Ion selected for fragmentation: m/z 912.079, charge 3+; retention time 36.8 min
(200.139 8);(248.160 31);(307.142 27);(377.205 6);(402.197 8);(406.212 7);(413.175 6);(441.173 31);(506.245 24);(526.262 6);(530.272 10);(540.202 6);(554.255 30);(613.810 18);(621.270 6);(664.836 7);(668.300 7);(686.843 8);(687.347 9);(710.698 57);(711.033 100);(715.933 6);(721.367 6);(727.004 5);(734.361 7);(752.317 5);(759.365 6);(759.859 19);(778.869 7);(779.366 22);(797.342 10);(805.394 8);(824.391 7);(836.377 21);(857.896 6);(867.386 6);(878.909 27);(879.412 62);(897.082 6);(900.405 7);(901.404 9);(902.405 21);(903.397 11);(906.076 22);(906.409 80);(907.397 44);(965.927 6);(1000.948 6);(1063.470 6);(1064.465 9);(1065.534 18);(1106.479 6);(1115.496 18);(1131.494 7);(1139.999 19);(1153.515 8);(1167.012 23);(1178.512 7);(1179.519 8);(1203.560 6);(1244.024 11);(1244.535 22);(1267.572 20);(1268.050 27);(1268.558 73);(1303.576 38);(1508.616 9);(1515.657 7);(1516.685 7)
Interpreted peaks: b2 200.139; y2 248.160; y3 377.205; b4 402.197; y4 506.245; b12²⁺ 613.810; y5 621.270; b14²⁺ 721.367; y6 734.361; b15²⁺ 778.869; y7 805.394; b16²⁺ 836.377; precursor-H2O³⁺ 906.076; precursor-NH3³⁺ 906.409; b19²⁺ 1000.948; y9 1063.470; b21-NH3²⁺ 1106.479; y21²⁺ 1167.012; y10 1178.512; b22²⁺ 1179.519; b23²⁺ 1244.024; b23²⁺ iso1 1244.535; y23²⁺ 1268.050; y23²⁺ iso1 1268.558; y24²⁺ 1303.576; y13 1508.616
First choice: KASN[+0.9840]GNARPETVTNDDEEALDEETK (0.98)
Matched intensity: 41%; Backbone bonds with an ion: 13 of 24; From protein: RNA-binding protein 25 (RBM25, P49756); Location: 177-201; Organism: Homo sapiens; Residues whose order the peaks leave open: S3-N4, G5-V12, T13-N14, T24-K25

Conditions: Sampled organism(s): Homo sapiens. Protein cleavage by trypsin. How were the ions fragmented? By HCD.